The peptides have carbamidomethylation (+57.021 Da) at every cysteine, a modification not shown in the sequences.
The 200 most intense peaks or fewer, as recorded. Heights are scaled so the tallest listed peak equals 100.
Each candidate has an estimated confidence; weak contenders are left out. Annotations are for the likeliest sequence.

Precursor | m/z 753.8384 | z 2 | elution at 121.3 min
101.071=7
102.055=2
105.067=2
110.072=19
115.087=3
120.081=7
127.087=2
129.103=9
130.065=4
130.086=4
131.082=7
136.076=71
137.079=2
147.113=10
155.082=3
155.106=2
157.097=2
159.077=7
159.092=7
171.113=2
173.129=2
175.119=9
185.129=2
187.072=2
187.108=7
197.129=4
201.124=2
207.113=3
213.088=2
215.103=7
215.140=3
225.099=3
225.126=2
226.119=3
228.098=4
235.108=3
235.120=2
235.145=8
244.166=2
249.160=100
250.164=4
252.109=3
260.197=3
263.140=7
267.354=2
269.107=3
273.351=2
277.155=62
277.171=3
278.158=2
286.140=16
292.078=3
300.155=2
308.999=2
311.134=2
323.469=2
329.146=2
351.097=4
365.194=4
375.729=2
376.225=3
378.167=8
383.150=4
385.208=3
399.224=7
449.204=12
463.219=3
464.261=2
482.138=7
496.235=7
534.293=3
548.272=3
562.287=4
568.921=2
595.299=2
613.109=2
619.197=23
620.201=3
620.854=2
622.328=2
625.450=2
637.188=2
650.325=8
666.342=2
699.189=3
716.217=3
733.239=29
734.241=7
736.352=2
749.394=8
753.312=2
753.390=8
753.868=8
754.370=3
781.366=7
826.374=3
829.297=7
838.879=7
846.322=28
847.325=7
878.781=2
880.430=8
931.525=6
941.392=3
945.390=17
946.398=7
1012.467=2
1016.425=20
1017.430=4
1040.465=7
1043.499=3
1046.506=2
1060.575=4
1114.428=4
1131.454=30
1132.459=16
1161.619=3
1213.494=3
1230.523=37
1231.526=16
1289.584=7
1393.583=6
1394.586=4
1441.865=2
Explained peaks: 249.16 [a(2)] | 136.08 [Y immonium] | 277.16 [b(2)] | 1230.52 [y(11)] | 1131.45 [y(10)] | 733.24 [y(6)] | 846.32 [y(7)] | 619.20 [y(5)] | 1016.43 [y(9)] | 110.07 [H immonium] | 945.39 [y(8)] | 286.14 [internal-VDA] | 1231.53 [y(11) isotope] | 1132.46 [y(10) isotope] | 449.20 [internal-YVDA] | 378.17 [internal-YVD] | 235.15 [internal-YV-CO] | 159.08 [internal-DA-CO] | 263.14 [internal-YV] | 399.22 [internal-DAVI] | 482.14 [y(4)] | 496.24 [internal-INHM] | 847.33 [y(7) isotope] | 187.11 [internal-VD-CO] | 215.10 [internal-VD] | 734.24 [y(6) isotope] | 946.40 [y(8) isotope] | 829.30 [y(7)-NH3] | 1393.58 [y(12)] | 250.16 [a(2) isotope] | 365.19 [internal-INH] | 1114.43 [y(10)-NH3] | 383.15 [internal-NHM] | 1394.59 [y(12) isotope] | 351.10 [y(3)] | 562.29 [b(5)] | 1017.43 [y(9) isotope] | 292.08 [internal-MC] | 385.21 [internal-VDAV] | 1213.49 [y(11)-NH3] | 269.11 [internal-HM] | 252.11 [internal-NH] | 716.22 [y(6)-NH3] | 620.20 [y(5) isotope] | 534.29 [a(5)] | 376.23 [b(3)] | 278.16 [b(2) isotope] | 187.07 [internal-DA] | 464.26 [internal-VINH] | 171.11 [internal-AV] | 137.08 [Y immonium isotope]
Proposed peptide: IYVDAVINHMCGN[Deamidated] [99%]
Mods: deamidation on N13 | Formula: C64H99N17O21S2 | Monoisotopic mass: 1505.6643 Da | Explained intensity: 71% | Observed mass: 1505.662 Da | Residues the ladder does not order: C11-N13

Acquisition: The analysed material came from Homo sapiens. Experimental condition: material: stimulated saliva; extract: LysC and trypsin digest; method: nano-LC C18 reversed phase, Q Exactive HF, top12 DDA HCD. Fragment ions were generated by HCD.